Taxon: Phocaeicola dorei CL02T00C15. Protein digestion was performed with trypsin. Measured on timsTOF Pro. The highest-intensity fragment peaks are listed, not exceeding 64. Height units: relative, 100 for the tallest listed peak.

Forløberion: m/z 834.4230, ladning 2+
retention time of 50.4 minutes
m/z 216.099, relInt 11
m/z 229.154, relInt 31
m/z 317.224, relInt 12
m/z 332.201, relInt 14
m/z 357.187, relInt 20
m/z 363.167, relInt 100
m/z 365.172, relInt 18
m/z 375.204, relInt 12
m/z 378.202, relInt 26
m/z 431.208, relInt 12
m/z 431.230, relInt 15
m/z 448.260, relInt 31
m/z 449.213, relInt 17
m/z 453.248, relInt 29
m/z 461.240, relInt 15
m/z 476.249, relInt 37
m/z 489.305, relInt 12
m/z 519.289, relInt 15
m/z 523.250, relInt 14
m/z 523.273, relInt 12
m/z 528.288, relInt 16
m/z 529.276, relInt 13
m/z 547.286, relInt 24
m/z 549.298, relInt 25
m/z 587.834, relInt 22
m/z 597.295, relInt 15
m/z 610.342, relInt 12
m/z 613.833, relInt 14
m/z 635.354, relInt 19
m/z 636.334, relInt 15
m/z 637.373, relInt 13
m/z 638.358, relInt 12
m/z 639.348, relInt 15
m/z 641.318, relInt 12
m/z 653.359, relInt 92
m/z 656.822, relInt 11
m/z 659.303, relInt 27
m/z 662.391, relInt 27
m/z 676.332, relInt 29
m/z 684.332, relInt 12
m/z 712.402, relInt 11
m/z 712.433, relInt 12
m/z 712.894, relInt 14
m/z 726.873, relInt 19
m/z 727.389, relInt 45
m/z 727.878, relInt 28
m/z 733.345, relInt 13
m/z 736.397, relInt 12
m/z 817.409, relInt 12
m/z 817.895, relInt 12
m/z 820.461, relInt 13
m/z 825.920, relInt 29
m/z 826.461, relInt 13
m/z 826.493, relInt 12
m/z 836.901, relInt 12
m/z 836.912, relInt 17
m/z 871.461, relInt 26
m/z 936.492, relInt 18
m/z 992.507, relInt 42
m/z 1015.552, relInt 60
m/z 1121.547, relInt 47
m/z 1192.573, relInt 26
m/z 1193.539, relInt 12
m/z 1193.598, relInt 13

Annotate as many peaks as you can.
[(363.17, "b3"), (1121.55, "y11"), (992.51, "y10"), (476.25, "b4"), (448.26, "y4"), (676.33, "b6"), (662.39, "y6"), (659.30, "b6-NH3"), (1192.57, "y12"), (549.30, "y5"), (547.29, "b5"), (726.87, "y14^2"), (461.24, "internal-FLAE"), (431.23, "y4-NH3"), (519.29, "a5"), (733.35, "b7"), (529.28, "b5-H2O"), (820.46, "y8"), (375.20, "internal-NFL"), (317.22, "y3"), (216.10, "b2")]

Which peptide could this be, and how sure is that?
1) TNFLAEGDSALTMIGK, very strong

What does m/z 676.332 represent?
m/z 676.332 = b6; the first 6 residues (TNFLAE), charge 1+.

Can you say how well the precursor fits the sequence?
Error in ppm: +4.7 (calculated m/z 834.4191).

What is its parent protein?
Copper homeostasis protein (FSA04_12945, A0A5C6L207), residues 130 to 145; number of other genes with the same peptide: 2.

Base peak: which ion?
It is b3 at m/z 363.167: the first 3 residues (TNF), charge 1+.